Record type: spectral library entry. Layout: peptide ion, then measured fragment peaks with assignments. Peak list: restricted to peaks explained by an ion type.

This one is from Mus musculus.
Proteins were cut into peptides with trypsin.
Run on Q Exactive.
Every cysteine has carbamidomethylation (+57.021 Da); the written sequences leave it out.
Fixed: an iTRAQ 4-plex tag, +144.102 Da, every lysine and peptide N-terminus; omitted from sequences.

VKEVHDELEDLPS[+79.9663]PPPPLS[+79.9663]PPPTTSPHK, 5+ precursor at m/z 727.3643
102.0554 4 imm. E
110.0716 14 imm. H
145.1088 4 cleaved tag
167.1177 3 int PP-CO
195.1127 3 int PP
211.1441 3 int LP
214.6403 4 y2²⁺
245.0769 4 int DE
263.1671 7 y3²⁺
291.2151 20 y1
308.1958 3 int PPL
378.1422 4 int LPS[+79.9663]
405.2496 3 int PPPL
428.2739 8 y2
441.2752 9 b5²⁺
475.1956 3 int LPS[+79.9663]P
498.7896 21 b6²⁺
504.7811 7 y8²⁺
505.2838 9 y8²⁺ isotope
525.3265 20 y3
553.3113 7 y9²⁺
553.8126 8 y9²⁺ isotope
563.3116 26 b7²⁺
587.8209 8 y10-H3PO4²⁺
612.3569 7 y4
619.8557 15 b8²⁺
645.4150 4 b3
684.3757 12 b9²⁺
692.8904 3 y12-H3PO4²⁺
713.4064 3 y5
732.8826 8 b10-H2O²⁺
741.4083 17 y13-H3PO4²⁺
741.8860 100 b10²⁺
744.4877 7 b4
789.9379 4 y14-H3PO4²⁺
798.4282 22 b11²⁺
814.4536 3 y6
911.5059 13 y7
996.5695 3 b6
1008.5571 10 y8
1105.6106 12 y9
Estimated probability: 0.99

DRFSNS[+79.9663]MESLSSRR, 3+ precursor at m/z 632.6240
102.0553 14 imm. E
104.0532 13 imm. M
112.0873 39 imm. R-NH3
120.0810 9 imm. F
145.1091 14 cleaved tag
157.1087 5 y1-H2O
158.0927 9 y1-NH3
175.1193 100 y1
260.1371 5 b1
353.2042 50 y6²⁺
382.6938 9 b5²⁺
401.2264 8 y3-NH3
417.2043 29 b6-H3PO4²⁺
483.2462 11 y8²⁺
488.2588 32 y4-NH3
505.2843 12 y4
517.7573 5 y9-H3PO4²⁺
547.2451 18 b8-H3PO4²⁺
590.7621 10 b9-H3PO4²⁺
599.9647 67 p-H3PO4³⁺
600.2993 89 p-H3PO4³⁺ isotope
601.3422 12 y5-NH3
618.2933 11 y11-H3PO4²⁺
688.3735 22 y6-NH3
691.8253 14 y12-H3PO4²⁺
705.4000 5 y6
764.3822 17 b5
817.4178 8 y7-NH3
818.8759 5 y13²⁺
833.4044 19 b6-H3PO4
Estimated probability: 0.99